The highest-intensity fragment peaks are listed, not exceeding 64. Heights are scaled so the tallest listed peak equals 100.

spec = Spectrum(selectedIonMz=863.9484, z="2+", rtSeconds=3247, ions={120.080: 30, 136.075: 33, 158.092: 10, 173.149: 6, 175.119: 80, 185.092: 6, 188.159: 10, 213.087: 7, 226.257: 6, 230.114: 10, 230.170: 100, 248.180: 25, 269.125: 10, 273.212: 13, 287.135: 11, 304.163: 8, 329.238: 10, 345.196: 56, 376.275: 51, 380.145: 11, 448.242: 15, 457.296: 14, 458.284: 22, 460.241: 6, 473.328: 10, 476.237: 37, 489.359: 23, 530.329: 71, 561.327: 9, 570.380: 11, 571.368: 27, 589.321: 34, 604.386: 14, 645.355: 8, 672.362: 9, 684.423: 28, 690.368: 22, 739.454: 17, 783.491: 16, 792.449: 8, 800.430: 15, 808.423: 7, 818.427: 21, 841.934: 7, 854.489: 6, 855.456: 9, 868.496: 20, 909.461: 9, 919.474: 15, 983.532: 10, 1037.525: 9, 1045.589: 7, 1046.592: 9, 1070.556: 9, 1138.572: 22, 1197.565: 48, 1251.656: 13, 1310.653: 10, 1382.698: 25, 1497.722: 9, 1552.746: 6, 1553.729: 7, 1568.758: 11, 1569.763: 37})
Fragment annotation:
136.075 imm Y
158.092 y1-NH3
175.119 y1
230.114 int TQ
230.170 tag ion
287.135 y2-NH3
304.163 y2
345.196 b1
380.145 int TYD
448.242 a2
476.237 b2
530.329 y4
561.327 a3
589.321 b3
645.355 y5
672.362 b4-H2O
690.368 b4
808.423 y6
818.427 b5
909.461 y7
919.474 b6
1037.525 y8
1138.572 y9
1197.565 b8
1251.656 y10
1310.653 b9
1382.698 y11
Ranked matches:
  (+229.16)-DMLTQTYDLIER (confidence 0.99)
Modifications: a TMT 6/10/11-plex tag on the N-terminus
Share of listed intensity explained: 57%
Protein's organism: Homo sapiens
Neutral mass: 1725.882 Da

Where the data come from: Sample from Homo sapiens. Sample conditions: strain: SaOS-2; material: osteosarcoma cells; tmt mix: MST4 overexpression and empty vector control, three replicates each. The peptides result from digestion with trypsin. Acquired on Orbitrap Fusion with HCD.